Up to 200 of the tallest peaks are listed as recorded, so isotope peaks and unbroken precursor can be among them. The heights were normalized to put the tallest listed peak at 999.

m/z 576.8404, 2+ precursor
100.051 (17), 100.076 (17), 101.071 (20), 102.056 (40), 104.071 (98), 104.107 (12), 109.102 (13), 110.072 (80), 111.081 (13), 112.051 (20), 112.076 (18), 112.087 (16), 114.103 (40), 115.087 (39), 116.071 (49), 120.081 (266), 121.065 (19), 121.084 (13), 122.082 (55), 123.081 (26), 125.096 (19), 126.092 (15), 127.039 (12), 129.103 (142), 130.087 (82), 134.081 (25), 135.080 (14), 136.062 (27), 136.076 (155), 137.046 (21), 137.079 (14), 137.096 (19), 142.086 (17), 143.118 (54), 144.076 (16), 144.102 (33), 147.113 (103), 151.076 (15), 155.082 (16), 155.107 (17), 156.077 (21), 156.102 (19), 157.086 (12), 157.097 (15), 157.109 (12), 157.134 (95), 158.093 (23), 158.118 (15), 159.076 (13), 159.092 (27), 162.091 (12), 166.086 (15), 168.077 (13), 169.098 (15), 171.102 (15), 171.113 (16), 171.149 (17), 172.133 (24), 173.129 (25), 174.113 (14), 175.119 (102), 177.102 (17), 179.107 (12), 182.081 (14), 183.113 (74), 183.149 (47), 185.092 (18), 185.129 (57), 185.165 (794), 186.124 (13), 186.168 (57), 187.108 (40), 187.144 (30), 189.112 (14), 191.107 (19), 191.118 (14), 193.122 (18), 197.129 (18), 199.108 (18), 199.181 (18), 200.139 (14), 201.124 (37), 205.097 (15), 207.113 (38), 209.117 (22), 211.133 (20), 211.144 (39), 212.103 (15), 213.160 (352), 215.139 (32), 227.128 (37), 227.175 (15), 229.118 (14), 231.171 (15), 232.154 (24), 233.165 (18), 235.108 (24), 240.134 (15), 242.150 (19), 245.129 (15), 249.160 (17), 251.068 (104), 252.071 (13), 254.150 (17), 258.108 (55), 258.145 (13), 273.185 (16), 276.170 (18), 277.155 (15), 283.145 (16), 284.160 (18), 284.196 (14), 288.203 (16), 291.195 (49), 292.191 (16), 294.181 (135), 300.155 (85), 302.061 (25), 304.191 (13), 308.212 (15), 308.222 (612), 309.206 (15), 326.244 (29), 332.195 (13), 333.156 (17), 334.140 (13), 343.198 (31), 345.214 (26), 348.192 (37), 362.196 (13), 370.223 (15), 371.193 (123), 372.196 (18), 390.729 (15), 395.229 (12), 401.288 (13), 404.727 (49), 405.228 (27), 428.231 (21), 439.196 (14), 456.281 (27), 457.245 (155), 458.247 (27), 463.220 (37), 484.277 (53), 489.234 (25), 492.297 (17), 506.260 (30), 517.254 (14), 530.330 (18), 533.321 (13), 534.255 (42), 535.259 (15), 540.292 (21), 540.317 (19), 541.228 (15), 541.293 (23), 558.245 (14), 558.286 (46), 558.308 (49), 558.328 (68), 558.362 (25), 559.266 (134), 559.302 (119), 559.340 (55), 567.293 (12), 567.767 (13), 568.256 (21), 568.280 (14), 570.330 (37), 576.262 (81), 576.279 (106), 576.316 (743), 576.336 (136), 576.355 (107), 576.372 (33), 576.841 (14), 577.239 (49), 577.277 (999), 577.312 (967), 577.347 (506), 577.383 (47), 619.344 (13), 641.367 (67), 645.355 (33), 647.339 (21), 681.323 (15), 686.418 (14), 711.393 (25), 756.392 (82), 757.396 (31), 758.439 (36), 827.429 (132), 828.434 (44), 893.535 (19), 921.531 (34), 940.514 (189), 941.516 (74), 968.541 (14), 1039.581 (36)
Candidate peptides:
1. LVLAN[+0.9840]ALYFK (near certain, 99%)
Molecular formula: C57H89N11O14
Calculated mass: 1151.6590 Da
Precursor error: +6.2 ppm
Bond coverage: 9 of 9
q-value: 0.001
Precursor neutral mass: 1151.666 Da
Marked peaks:
mz,ion
185.17,a2
213.16,b2
120.08,immonium F
940.51,y8
136.08,immonium Y
457.25,y3
129.10,y1-H2O
294.18,y2
827.43,y7
371.19,internal LAN[+0.9840]A
147.11,y1
300.16,internal LAN[+0.9840]
130.09,y1-NH3
756.39,y6
941.52,y8 isotope
641.37,y5
186.17,a2 isotope
258.11,internal AN[+0.9840]A
828.43,y7 isotope
348.19,internal ALY
463.22,internal N[+0.9840]ALY
570.33,y4
1039.58,y9
757.40,y6 isotope
326.24,b3
458.25,y3 isotope
372.20,internal LAN[+0.9840]A isotope
276.17,y2-H2O
277.16,y2-NH3
284.20,internal VLA
576.84,precursor^2
137.08,immonium Y isotope
121.08,immonium F isotope

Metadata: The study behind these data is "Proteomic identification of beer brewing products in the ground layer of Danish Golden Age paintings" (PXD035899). Sample conditions: material: painting ground layer (canvas). Digestion enzyme: trypsin. How were the spectra acquired? On Q Exactive HF, using HCD.